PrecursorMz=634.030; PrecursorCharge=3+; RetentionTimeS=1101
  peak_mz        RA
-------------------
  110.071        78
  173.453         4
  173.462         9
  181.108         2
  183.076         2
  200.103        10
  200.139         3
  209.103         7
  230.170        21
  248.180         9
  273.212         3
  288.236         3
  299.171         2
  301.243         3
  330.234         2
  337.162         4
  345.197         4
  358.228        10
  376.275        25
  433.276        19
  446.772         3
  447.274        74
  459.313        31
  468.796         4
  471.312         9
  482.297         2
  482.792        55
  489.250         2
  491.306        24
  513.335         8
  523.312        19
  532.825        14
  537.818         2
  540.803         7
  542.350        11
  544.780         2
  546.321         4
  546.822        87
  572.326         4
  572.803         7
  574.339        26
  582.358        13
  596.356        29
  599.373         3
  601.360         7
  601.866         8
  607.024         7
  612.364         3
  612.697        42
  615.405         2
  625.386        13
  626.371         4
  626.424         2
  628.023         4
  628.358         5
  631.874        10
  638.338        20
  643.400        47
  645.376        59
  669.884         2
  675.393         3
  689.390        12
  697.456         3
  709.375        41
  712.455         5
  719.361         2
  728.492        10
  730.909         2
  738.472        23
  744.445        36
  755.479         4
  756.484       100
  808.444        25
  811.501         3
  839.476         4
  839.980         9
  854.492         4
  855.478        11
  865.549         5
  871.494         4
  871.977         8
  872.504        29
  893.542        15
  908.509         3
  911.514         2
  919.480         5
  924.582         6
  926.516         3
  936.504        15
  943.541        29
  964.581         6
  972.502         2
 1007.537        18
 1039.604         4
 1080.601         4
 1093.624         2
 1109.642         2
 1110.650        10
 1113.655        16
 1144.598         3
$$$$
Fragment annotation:
| m/z | ion |
|---|---|
| 376.275 | y1 +K(tmt) |
| 523.312 | y2 +M(ox) |
| 638.338 | y3 +D |
| 709.375 | y4 +A |
| 808.444 | y5 +V |
| 936.504 | y6 +Q |
| 1007.537 | y7 +A |
| 1144.598 | y8 +H |
| 572.803 | y8 2+ |
| 358.228 | b1 +(tmt)-Q |
| 471.312 | b2 +I |
| 542.350 | b3 +A |
| 643.400 | b4 +T |
| 756.484 | b5 +L |
| 893.542 | b6 +H |
| 447.274 | b6 2+ |
| 964.581 | b7 +A |
| 482.792 | b7 2+ |
| 546.822 | b8 2+ +Q |
| 596.356 | b9 2+ +V |
| 631.874 | b10 2+ +A |
| 689.390 | b11 2+ +D |
| 459.313 | y2-CH4SO |
| 574.339 | y3-CH4SO |
| 645.376 | y4-CH4SO |
| 744.445 | y5-CH4SO |
| 872.504 | y6-CH4SO |
| 919.480 | y6-NH3 |
| 943.541 | y7-CH4SO |
| 1080.601 | y8-CH4SO |
| 540.803 | y8-CH4SO 2+ |
| 625.386 | b4-H2O |
| 626.371 | b4-NH3 |
| 738.472 | b5-H2O |
| 537.818 | b8-H2O 2+ |
| 330.234 | a1 |
| 615.405 | a4 |
| 728.492 | a5 |
| 865.549 | a6 |
| 612.697 | prec-CH4SO 3+ |
| 628.023 | prec-H2O 3+ |
| 628.358 | prec-NH3 3+ |
| 181.108 | internal HA-CO |
| 200.103 | internal AQ |
| 209.103 | internal HA |
| 299.171 | internal AQV |
| 337.162 | internal HAQ |
| 110.071 | Imm-H |
| 230.170 | cleaved tag |
Best hit: (tmt)-QIATLHAQVADM(ox)K(tmt)
Probability correct: 99%
Not ruled out: none
Modifications: a TMT 6/10/11-plex tag on the N-terminus, oxidation on M12 and a TMT 6/10/11-plex tag on K13
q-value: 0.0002

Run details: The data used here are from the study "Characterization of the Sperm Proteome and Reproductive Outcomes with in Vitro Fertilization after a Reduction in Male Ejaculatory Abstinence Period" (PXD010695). The specimen is from Homo sapiens. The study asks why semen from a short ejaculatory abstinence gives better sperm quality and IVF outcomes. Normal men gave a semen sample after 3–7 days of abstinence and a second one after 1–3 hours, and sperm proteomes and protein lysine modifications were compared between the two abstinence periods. Recorded for this sample: material: sperm from semen; clinical group: normal. Cleavage enzyme: trypsin. Peptides were fragmented with HCD and the spectra were recorded on Orbitrap Fusion.